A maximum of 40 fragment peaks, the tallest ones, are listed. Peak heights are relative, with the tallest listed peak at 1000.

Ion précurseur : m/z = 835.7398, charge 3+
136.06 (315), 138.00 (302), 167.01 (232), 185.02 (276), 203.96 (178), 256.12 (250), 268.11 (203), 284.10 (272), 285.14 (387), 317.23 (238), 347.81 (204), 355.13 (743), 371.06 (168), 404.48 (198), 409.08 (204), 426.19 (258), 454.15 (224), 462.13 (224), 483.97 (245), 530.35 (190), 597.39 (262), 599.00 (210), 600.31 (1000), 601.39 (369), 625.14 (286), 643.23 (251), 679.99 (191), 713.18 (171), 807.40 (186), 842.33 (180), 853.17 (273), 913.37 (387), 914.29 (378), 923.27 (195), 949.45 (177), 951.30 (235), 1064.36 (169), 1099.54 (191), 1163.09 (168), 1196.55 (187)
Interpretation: FHDSSS[Phospho]PLLTSGPSVAELPWAVK (confidence 60%); else FHDS[Phospho]SSPLLTSGPSVAELPWAVK (confidence 20%); else FHDSS[Phospho]SPLLTSGPSVAELPWAVK (confidence 20%)
Peak annotations (first sequence):
- b2+, 285.14
- y3+, 317.23
- b6++ or b7-H3PO4++, 371.06
- b9-H3PO4++, 483.97
- y11++, 599.00
- y5+, 600.31
- y5+ isotope, 601.39
- b6-H3PO4+, 643.23
- a6+, 713.18
- y7+, 842.33
- y8+, 913.37
- b8+, 951.30
- b9+, 1064.36
- y10+, 1099.54
- y11+, 1196.55

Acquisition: The sample originates from Mus musculus. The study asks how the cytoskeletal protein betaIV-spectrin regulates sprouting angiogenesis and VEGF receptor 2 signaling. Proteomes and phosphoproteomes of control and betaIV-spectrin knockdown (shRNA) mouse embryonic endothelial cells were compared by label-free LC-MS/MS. Recorded for this sample: material: endothelial cells; extract: phosphopeptide enrichment, Fe-NTA. Measurements were performed with Orbitrap Fusion Lumos as the instrument. Fragment m/z values are accurate only to about 0.5.